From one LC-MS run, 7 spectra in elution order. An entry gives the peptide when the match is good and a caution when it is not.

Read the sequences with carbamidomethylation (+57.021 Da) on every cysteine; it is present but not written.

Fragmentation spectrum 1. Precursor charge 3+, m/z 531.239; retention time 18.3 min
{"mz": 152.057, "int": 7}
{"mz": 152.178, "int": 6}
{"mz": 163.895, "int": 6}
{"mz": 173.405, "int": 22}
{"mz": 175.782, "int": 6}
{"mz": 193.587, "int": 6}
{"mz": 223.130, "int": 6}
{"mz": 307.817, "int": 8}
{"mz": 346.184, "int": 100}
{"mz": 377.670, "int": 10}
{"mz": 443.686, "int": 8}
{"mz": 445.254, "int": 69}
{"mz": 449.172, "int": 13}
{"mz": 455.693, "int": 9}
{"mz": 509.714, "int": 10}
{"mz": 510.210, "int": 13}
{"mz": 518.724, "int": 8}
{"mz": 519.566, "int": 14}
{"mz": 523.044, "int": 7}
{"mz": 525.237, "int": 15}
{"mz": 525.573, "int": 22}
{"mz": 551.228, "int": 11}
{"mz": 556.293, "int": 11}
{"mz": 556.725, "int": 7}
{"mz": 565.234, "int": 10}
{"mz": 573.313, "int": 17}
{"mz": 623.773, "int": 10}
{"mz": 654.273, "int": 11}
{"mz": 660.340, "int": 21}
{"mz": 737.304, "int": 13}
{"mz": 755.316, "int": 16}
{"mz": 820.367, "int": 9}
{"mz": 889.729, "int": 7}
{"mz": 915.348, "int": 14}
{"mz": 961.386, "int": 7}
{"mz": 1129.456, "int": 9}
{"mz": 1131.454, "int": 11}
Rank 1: QNSHFGTCSQVGGGR 0.90
Cleavages seen: 5 of 14
Peak labels: 346.184 (y4+) | 445.254 (y5+ +V) | 223.130 (y5++) | 573.313 (y6+ +Q) | 660.340 (y7+ +S) | 820.367 (y8+ +C) | 510.210 (b9++) | 623.773 (b11++ +QV) | 556.293 (y6-NH3+) | 654.273 (b6-NH3+) | 755.316 (b7-NH3+) | 377.670 (b7-H2O++) | 915.348 (b8-NH3+) | 1129.456 (b10-H2O+) | 565.234 (b10-H2O++) | 525.237 (precursor-H2O+++) | 525.573 (precursor-NH3+++)

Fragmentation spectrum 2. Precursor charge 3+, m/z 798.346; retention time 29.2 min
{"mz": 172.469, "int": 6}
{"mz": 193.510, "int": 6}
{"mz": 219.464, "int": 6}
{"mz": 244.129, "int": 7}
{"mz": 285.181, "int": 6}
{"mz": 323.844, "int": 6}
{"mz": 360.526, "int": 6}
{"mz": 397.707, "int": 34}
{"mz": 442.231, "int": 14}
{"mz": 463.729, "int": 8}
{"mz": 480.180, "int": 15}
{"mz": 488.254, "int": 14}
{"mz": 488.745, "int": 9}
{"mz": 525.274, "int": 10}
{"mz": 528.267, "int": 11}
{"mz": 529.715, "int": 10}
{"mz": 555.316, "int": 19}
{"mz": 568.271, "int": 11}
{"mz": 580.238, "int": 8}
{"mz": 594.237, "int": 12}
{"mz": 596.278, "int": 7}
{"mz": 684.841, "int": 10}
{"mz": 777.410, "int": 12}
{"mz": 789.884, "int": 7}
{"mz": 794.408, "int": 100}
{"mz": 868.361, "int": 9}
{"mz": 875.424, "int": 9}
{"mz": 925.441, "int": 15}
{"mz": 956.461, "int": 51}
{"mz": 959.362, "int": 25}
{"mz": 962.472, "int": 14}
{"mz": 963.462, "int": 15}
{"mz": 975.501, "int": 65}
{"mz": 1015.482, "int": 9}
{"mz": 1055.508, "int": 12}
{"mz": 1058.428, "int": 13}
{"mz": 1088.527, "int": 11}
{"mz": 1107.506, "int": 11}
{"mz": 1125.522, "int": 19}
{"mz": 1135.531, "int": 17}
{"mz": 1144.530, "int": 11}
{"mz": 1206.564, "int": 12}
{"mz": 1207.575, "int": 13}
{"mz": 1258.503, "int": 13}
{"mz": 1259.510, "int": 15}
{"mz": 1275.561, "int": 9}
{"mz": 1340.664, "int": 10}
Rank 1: CIHCDLCVEACPTEAITESK 0.90
Cleavages seen: 5 of 19
Peak labels: 975.501 (y9+) | 488.254 (y9++) | 1135.531 (y10+ +C) | 568.271 (y10++) | 1206.564 (y11+ +A) | 959.362 (b7+) | 480.180 (b7++) | 1058.428 (b8+ +V) | 529.715 (b8++) | 594.237 (b9++ +E) | 1258.503 (b10+ +A) | 1207.575 (y11+ iso1) | 1259.510 (b10+ iso1)

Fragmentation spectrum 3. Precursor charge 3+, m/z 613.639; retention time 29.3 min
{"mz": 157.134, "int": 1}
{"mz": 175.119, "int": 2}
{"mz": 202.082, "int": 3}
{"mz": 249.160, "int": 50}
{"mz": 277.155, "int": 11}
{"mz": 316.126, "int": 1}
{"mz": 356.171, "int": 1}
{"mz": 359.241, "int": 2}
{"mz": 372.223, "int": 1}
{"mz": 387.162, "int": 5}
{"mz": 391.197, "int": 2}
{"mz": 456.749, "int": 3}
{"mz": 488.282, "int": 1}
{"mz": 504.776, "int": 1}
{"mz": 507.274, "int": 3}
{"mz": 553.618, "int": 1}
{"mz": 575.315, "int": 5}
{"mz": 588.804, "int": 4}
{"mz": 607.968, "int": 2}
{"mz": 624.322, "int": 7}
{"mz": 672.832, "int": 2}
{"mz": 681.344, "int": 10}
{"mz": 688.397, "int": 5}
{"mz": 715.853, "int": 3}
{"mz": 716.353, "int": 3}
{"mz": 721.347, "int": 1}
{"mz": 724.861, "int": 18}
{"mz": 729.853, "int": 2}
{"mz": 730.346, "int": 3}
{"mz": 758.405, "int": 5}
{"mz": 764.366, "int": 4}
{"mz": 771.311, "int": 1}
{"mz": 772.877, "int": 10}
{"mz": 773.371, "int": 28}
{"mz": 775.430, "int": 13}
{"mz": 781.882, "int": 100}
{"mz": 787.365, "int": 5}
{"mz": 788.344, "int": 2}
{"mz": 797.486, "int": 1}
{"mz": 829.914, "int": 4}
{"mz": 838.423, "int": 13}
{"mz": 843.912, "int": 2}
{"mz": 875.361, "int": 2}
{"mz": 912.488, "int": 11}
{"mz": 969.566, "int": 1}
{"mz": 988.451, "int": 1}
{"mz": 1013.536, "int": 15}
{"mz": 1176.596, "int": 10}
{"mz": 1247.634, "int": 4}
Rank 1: YINSNAYTHSLSEALR 0.99
Cleavages seen: 14 of 15
Peak labels: 175.119 (y1+ +R) | 359.241 (y3+ +AL) | 488.282 (y4+ +E) | 575.315 (y5+ +S) | 688.397 (y6+ +L) | 775.430 (y7+ +S) | 912.488 (y8+ +H) | 456.749 (y8++) | 1013.536 (y9+ +T) | 507.274 (y9++) | 1176.596 (y10+ +Y) | 588.804 (y10++) | 1247.634 (y11+ +A) | 624.322 (y11++) | 681.344 (y12++ +N) | 724.861 (y13++ +S) | 781.882 (y14++ +N) | 838.423 (y15++ +I) | 277.155 (b2+ +YI) | 391.197 (b3+ +N) | 758.405 (y7-NH3+) | 672.832 (y12-NH3++) | 715.853 (y13-H2O++) | 716.353 (y13-NH3++) | 772.877 (y14-H2O++) | 773.371 (y14-NH3++) | 829.914 (y15-NH3++) | 249.160 (a2+) | 607.968 (precursor-NH3+++) | 202.082 (internal-NS) | 316.126 (internal-NSN) | 387.162 (internal-NSNA)

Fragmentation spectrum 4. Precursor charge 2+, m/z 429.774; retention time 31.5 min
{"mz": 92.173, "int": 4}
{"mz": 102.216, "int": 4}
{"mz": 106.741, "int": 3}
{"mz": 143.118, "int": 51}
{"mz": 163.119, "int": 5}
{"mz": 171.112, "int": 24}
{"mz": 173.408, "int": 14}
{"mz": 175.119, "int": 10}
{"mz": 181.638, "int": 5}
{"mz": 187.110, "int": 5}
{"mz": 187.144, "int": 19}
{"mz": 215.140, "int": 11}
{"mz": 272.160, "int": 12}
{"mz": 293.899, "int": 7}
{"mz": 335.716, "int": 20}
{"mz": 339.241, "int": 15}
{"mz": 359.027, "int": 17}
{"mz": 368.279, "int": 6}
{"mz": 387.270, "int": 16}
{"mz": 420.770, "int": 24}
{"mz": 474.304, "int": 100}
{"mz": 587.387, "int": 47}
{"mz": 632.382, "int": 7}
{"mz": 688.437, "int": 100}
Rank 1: GLTLSVLR 0.99
Cleavages seen: 5 of 7
Peak labels: 175.119 (y1+ +R) | 387.270 (y3+ +VL) | 474.304 (y4+ +S) | 587.387 (y5+ +L) | 688.437 (y6+ +T) | 171.112 (b2+ +GL) | 272.160 (b3+ +T) | 335.716 (y6-H2O++) | 143.118 (a2+) | 420.770 (precursor-H2O++) | 187.144 (internal-LT-CO) | 215.140 (internal-LT)

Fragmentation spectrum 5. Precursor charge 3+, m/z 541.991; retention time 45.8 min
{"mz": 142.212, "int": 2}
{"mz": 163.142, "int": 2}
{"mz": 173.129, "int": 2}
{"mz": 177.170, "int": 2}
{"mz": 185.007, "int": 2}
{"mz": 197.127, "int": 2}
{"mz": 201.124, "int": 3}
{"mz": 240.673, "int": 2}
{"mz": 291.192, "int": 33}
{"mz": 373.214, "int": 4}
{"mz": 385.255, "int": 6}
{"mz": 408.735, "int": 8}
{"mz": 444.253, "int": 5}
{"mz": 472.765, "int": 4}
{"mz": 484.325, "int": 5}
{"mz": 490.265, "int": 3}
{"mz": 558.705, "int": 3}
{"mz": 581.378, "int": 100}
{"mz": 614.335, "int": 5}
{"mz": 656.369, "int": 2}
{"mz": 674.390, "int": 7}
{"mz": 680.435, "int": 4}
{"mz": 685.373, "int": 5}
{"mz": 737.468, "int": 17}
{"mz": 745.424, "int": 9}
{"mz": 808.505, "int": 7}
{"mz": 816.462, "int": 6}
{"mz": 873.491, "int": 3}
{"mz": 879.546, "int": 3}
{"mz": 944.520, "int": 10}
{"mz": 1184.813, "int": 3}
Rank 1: LSFAALAAAAGVPVLPR 0.99
Cleavages seen: 10 of 16
Peak labels: 385.255 (y3+ +LPR) | 484.325 (y4+ +V) | 581.378 (y5+ +P) | 291.192 (y5++) | 737.468 (y7+ +GV) | 808.505 (y8+ +A) | 879.546 (y9+ +A) | 201.124 (b2+ +LS) | 490.265 (b5+ +FAA) | 674.390 (b7+ +LA) | 745.424 (b8+ +A) | 816.462 (b9+ +A) | 944.520 (b11+ +AG) | 173.129 (a2+) | 197.127 (internal-VP)

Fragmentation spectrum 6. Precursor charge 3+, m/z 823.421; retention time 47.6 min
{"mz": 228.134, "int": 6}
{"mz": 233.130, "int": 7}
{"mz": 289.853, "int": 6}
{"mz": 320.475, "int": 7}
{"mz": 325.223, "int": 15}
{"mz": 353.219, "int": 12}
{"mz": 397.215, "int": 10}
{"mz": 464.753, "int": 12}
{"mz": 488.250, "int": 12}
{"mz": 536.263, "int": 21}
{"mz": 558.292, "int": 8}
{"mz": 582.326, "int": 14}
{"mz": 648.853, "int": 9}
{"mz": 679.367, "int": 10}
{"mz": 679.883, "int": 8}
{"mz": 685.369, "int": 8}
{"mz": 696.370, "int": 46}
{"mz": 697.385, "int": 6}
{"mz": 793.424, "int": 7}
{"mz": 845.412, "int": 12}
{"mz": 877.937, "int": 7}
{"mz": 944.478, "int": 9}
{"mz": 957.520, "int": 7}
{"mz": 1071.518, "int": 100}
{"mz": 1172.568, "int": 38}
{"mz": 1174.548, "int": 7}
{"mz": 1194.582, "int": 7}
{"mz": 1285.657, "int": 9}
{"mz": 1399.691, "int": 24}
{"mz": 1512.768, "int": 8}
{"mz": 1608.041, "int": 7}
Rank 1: LGGVVQNPYLNLTPEEWYFTK 0.60
Peak labels: 558.292 (y4+) | 1071.518 (y17++) | 228.134 (b3+ +LGG) | 488.250 (internal-NPYL)

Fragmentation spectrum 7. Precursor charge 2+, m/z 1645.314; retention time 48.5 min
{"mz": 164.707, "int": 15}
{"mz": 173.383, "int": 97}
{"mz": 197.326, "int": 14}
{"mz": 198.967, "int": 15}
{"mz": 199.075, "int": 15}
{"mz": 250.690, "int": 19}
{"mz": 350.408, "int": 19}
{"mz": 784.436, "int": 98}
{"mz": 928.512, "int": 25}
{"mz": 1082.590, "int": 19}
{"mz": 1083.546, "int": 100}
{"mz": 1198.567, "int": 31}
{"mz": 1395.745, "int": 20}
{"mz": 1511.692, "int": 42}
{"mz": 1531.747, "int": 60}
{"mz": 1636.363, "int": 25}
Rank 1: SLSAAATAIAAFVGFTEVAPTDDPSDPEGTKPR 0.60
Peak labels: 784.436 (y7+) | 1083.546 (y10+ +PSD) | 1198.567 (y11+ +D) | 1511.692 (y14+ +PTD) | 928.512 (b11+)

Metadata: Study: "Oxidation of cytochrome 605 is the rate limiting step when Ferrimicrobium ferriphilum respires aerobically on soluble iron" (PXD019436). The sample is from Ferrimicrobium acidiphilum DSM 19497. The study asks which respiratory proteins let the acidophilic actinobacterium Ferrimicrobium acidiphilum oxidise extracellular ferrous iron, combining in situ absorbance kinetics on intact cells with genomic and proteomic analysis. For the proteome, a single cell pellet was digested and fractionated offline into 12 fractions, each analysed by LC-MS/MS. Sample details: strain: DSM 19497; material: cells. Peptides were generated by digestion with trypsin. The spectra come from Orbitrap Fusion, and fragmentation was by HCD.